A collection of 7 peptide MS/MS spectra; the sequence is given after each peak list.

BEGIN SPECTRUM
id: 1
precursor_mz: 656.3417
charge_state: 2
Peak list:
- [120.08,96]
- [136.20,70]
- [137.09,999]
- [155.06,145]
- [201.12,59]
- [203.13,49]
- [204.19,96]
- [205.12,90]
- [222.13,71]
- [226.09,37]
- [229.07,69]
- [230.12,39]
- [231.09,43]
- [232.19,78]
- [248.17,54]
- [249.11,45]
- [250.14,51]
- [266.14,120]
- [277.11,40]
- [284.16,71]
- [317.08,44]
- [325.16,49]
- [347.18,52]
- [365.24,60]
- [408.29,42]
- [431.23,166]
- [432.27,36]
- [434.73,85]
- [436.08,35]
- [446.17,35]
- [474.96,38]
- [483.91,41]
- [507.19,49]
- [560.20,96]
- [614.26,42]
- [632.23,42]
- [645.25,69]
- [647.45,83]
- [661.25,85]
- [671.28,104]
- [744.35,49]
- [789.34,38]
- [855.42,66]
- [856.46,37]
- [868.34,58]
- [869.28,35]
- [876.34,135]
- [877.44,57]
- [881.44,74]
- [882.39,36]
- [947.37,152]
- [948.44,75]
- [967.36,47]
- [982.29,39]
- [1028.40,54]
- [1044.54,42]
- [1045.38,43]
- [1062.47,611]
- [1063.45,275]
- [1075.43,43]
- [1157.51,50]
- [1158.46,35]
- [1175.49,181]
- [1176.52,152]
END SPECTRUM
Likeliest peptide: K[Label:13C(6)15N(2)]IDASQTEFEK[Label:13C(6)15N(2)]
Certainty: near certain
Monoisotopic mass: 1310.6689 Da | Matched intensity: 70%
Explained peaks: 120.08 (immonium F); 137.09 (y1-H2O); 155.06 (y1); 222.13 (a2); 232.19 (b2-H2O); 250.14 (b2); 266.14 (y2-H2O); 284.16 (y2); 347.18 (b3-H2O); 365.24 (b3); 408.29 (a4); 431.23 (y3); 432.27 (y3 isotope); 436.08 (b4); 560.20 (y4); 647.45 (precursor-H2O++); 661.25 (y5); 789.34 (y6); 876.34 (y7); 877.44 (y7 isotope); 881.44 (b8); 882.39 (b8 isotope); 947.37 (y8); 948.44 (y8 isotope); 1028.40 (b9); 1045.38 (y9-NH3); 1062.47 (y9); 1063.45 (y9 isotope); 1175.49 (y10); 1176.52 (y10 isotope)

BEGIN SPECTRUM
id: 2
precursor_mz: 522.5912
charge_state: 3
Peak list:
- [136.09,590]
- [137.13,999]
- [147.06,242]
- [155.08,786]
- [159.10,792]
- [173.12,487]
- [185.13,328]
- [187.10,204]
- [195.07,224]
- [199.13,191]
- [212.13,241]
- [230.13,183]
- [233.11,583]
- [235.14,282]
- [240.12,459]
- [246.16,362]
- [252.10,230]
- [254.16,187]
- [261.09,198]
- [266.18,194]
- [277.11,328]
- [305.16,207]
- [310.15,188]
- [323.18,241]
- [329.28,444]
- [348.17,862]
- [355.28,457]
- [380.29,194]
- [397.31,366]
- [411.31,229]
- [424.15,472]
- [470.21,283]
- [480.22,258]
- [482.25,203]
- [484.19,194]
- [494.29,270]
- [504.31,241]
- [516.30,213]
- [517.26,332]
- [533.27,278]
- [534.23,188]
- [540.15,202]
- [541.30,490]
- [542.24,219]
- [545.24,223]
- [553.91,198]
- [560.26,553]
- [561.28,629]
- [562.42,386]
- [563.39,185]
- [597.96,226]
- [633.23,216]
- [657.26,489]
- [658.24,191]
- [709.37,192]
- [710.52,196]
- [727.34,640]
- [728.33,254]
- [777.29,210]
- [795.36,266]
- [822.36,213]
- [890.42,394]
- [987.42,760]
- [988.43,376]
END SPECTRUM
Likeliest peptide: QQANHPYWADTVK[Label:13C(6)15N(2)]
Certainty: near certain
Monoisotopic mass: 1564.7514 Da | Matched intensity: 46%
Explained peaks: 136.09 (immonium Y); 137.13 (y1-H2O); 155.08 (y1); 159.10 (immonium W); 254.16 (y2); 310.15 (b3-H2O); 355.28 (y3); 411.31 (b7-H2O++); 424.15 (b4-H2O); 470.21 (y4); 480.22 (y12+++); 494.29 (y8++); 504.31 (b8-H2O++); 541.30 (y5); 542.24 (y5 isotope); 553.91 (y9-H2O++); 657.26 (b11++); 709.37 (y6-H2O); 727.34 (y6); 728.33 (y6 isotope); 822.36 (b7-NH3); 890.42 (y7); 987.42 (y8); 988.43 (y8 isotope)

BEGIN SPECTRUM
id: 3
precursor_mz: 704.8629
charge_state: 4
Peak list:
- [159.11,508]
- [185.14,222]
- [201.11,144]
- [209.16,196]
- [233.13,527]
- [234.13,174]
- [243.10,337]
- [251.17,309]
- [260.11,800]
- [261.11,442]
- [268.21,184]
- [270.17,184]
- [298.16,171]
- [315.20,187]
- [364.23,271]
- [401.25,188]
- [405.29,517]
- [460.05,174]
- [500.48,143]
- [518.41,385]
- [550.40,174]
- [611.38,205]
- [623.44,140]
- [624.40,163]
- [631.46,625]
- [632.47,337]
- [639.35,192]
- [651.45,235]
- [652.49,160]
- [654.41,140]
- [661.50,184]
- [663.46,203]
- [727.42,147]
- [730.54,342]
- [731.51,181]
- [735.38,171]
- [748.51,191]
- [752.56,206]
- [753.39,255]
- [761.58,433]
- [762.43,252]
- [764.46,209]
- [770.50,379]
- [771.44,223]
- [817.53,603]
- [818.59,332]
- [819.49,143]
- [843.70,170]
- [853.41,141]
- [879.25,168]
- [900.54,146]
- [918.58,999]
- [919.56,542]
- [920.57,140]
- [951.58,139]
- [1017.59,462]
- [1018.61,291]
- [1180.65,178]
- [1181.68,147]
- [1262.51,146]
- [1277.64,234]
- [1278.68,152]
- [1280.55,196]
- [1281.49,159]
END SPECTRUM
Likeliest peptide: MQWQNVEHVGDQSPYVTSVILHIK[Label:13C(6)15N(2)]
Certainty: near certain
Monoisotopic mass: 2815.4207 Da | Matched intensity: 59%
Explained peaks: 159.11 (immonium W); 243.10 (b2-NH3); 251.17 (y2-NH3); 260.11 (b2); 268.21 (y2); 405.29 (y3); 460.05 (y8++); 518.41 (y4); 631.46 (y5); 632.47 (y5 isotope); 639.35 (y11++); 730.54 (y6); 731.51 (y6 isotope); 748.51 (y20+++); 761.58 (b13-H2O++); 770.50 (b13++); 817.53 (y7); 818.59 (y7 isotope); 853.41 (y22+++); 900.54 (b15++ or y8-H2O); 918.58 (y8); 919.56 (y8 isotope); 1017.59 (y9); 1018.61 (y9 isotope); 1180.65 (y10); 1181.68 (y10 isotope); 1277.64 (y11); 1278.68 (y11 isotope)

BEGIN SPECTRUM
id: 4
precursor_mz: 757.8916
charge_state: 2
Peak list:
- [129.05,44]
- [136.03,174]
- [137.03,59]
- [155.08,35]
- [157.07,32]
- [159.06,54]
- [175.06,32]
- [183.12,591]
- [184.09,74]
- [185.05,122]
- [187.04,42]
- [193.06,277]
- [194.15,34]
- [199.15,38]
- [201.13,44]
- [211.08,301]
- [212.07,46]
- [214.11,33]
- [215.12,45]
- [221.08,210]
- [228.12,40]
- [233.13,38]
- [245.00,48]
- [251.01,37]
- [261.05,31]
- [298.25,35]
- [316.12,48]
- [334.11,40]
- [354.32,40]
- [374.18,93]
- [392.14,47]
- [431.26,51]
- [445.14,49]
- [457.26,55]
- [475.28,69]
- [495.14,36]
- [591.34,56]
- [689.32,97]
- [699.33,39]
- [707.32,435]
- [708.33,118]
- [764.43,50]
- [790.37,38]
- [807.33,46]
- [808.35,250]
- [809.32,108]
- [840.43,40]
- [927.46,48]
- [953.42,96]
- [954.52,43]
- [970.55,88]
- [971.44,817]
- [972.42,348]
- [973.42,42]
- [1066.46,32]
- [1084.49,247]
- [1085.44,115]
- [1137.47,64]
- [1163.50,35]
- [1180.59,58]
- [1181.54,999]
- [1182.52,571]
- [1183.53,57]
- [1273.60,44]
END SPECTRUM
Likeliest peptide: GYIPIYTPFFMR[Label:13C(6)15N(4)]
Certainty: near certain
Monoisotopic mass: 1513.7667 Da | Matched intensity: 63%
Explained peaks: 136.03 (immonium Y); 185.05 (y1); 193.06 (a2); 221.08 (b2); 334.11 (b3); 431.26 (b4); 445.14 (y3-H2O); 591.34 (y9++); 689.32 (b6-H2O or y5-H2O); 707.32 (y5 or b6); 808.35 (y6 or b7); 953.42 (y7-H2O); 954.52 (y7-H2O isotope); 971.44 (y7); 972.42 (y7 isotope); 1066.46 (y8-H2O); 1084.49 (y8); 1085.44 (y8 isotope); 1163.50 (y9-H2O); 1181.54 (y9); 1182.52 (y9 isotope)

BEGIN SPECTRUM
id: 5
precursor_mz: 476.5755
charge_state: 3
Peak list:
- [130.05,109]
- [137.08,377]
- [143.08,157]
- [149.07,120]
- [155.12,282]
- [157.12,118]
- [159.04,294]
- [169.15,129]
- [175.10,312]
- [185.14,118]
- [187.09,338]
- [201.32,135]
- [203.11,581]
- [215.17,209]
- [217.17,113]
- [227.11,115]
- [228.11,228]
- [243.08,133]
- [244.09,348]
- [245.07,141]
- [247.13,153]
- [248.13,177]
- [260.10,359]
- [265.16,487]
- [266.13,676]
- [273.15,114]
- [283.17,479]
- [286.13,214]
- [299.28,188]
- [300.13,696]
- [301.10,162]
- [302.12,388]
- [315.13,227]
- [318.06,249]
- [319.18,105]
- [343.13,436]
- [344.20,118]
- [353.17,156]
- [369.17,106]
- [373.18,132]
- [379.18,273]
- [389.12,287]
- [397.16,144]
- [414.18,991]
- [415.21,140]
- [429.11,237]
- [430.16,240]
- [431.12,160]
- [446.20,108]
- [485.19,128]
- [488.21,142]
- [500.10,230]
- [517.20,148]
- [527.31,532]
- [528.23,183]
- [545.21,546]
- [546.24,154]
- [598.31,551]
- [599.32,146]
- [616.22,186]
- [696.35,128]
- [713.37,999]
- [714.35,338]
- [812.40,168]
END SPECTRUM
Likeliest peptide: MAVQDAVDALMQK[Label:13C(6)15N(2)]
Certainty: near certain
Monoisotopic mass: 1426.7040 Da | Matched intensity: 49%
Explained peaks: 137.08 (y1-H2O); 155.12 (y1); 175.10 (a2); 203.11 (b2); 265.16 (y2-H2O); 283.17 (y2); 302.12 (b3); 397.16 (y3-NH3); 414.18 (y3); 415.21 (y3 isotope); 430.16 (b4); 517.20 (a5); 527.31 (y4); 545.21 (b5); 546.24 (b5 isotope); 598.31 (y5); 599.32 (y5 isotope); 616.22 (b6); 696.35 (y6-NH3); 713.37 (y6); 714.35 (y6 isotope); 812.40 (y7)

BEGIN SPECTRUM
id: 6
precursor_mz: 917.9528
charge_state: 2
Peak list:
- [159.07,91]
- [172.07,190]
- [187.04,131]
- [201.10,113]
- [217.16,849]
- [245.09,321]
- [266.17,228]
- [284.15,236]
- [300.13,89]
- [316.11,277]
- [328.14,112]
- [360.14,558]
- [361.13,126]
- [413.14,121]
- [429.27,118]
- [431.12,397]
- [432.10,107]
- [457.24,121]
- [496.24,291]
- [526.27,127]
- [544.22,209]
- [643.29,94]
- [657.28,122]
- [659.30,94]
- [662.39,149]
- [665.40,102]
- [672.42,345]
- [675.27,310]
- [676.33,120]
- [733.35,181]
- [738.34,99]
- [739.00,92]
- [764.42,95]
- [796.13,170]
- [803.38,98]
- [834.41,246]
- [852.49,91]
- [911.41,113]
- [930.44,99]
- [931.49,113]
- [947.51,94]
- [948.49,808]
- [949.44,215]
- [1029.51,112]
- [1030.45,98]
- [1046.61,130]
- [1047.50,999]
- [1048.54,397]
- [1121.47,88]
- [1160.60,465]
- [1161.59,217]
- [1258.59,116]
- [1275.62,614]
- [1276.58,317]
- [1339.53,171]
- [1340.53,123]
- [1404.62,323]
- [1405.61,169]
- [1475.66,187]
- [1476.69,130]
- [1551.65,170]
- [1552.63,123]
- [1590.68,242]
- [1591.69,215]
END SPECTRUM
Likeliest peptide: MLDAEDIVNTAR[Label:13C(6)15N(4)]PDEK[Label:13C(6)15N(2)]
Certainty: near certain
Monoisotopic mass: 1833.8897 Da | Matched intensity: 78%
Explained peaks: 217.16 (a2); 245.09 (b2); 266.17 (y2-H2O); 284.15 (y2); 360.14 (b3); 361.13 (b3 isotope); 413.14 (b4-H2O); 431.12 (b4); 432.10 (b4 isotope); 496.24 (y4); 657.28 (b6-H2O); 662.39 (y5); 675.27 (b6); 676.33 (b6 isotope); 733.35 (y6); 738.34 (y13++); 796.13 (y14++); 834.41 (y7); 852.49 (y15++); 930.44 (y8-H2O); 948.49 (y8); 949.44 (y8 isotope); 1029.51 (y9-H2O); 1047.50 (y9); 1048.54 (y9 isotope); 1160.60 (y10); 1161.59 (y10 isotope); 1258.59 (y11-NH3); 1275.62 (y11); 1276.58 (y11 isotope); 1339.53 (b12); 1340.53 (b12 isotope); 1404.62 (y12); 1405.61 (y12 isotope); 1475.66 (y13); 1476.69 (y13 isotope); 1551.65 (b14); 1552.63 (b14 isotope); 1590.68 (y14); 1591.69 (y14 isotope)

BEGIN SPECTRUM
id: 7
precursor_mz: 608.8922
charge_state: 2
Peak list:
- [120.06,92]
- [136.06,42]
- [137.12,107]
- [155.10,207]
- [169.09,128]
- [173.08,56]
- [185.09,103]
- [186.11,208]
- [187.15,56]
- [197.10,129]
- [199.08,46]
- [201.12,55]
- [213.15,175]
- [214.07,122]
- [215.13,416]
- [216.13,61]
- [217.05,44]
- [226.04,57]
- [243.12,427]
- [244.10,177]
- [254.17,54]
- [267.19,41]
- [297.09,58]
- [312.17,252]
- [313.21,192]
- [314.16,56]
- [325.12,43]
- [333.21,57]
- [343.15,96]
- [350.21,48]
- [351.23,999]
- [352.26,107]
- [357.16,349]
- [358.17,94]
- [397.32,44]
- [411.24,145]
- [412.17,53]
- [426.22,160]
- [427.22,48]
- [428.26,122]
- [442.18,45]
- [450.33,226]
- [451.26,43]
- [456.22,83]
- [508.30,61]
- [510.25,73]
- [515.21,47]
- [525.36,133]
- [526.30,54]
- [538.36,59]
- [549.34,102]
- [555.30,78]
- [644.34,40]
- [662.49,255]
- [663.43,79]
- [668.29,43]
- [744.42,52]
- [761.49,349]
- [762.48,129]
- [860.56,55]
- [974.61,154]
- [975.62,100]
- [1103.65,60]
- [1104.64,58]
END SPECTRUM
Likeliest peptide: IENVVLVVPVK[Label:13C(6)15N(2)]
Certainty: near certain
Monoisotopic mass: 1215.7682 Da | Matched intensity: 60%
Explained peaks: 137.12 (y1-H2O); 155.10 (y1); 215.13 (a2); 226.04 (b2-NH3); 243.12 (b2); 254.17 (y2); 333.21 (y3-H2O); 351.23 (y3); 352.26 (y3 isotope); 357.16 (b3); 358.17 (b3 isotope); 428.26 (a4); 450.33 (y4); 451.26 (y4 isotope); 456.22 (b4); 538.36 (b5-NH3); 549.34 (y5); 555.30 (b5); 662.49 (y6); 663.43 (y6 isotope); 668.29 (b6); 744.42 (y7-NH3); 761.49 (y7); 762.48 (y7 isotope); 860.56 (y8); 974.61 (y9); 975.62 (y9 isotope); 1103.65 (y10)

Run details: The sample analysed here came from Homo sapiens. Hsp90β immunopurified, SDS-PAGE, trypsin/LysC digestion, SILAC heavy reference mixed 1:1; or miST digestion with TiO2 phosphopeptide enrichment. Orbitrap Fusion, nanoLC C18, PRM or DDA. MS instrument: Orbitrap Fusion. Expect fragment mass errors of up to 0.5 m/z.